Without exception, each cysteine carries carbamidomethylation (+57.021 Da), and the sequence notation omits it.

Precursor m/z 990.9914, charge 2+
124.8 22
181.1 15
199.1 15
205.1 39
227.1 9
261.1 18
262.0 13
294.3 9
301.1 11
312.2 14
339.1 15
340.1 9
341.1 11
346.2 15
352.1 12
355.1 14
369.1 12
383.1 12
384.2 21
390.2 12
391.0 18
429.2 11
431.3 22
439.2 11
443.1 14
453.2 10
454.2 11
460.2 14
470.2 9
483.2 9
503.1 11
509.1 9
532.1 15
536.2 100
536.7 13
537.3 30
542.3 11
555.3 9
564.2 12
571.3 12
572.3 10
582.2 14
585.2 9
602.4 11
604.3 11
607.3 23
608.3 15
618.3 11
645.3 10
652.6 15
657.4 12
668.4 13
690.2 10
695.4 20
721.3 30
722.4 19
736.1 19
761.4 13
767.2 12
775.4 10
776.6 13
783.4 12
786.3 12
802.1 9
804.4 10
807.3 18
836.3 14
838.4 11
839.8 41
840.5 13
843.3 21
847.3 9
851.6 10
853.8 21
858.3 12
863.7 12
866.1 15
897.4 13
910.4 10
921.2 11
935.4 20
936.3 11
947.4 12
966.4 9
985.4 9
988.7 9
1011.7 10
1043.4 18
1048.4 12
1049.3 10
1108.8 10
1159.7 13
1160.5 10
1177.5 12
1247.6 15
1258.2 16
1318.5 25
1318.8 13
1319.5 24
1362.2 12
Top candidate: GM(+15.99)FPTIAAQIVDNAPYEK, 99%
Elemental formula: C89H137N21O28S
Calculated monoisotopic mass: 1979.9663 Da
Precursor mass error: +1.0 ppm
Bond coverage: 11 of 17
Taxon: Trichodesmium erythraeum
Residues the ladder does not order: G1-M2, P4-I6, A8-Q9, Y16-K18
Peak labels:
b2: 205.1
b3: 352.1
y3: 439.2
y4: 536.2
y5: 607.3
b6-H2O: 645.3
y6: 721.3
y7: 836.3
y8: 935.4
y8 isotope: 936.3
y9: 1048.4
y9 isotope: 1049.3
y11: 1247.6
y12: 1318.8

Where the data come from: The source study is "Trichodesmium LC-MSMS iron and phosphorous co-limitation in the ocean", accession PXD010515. The origin of the sample is Trichodesmium erythraeum IMS101. Sample conditions: strain: IMS101. enzyme=trypsin. Data acquired on Orbitrap Fusion. Fragment m/z values are accurate only to about 0.5.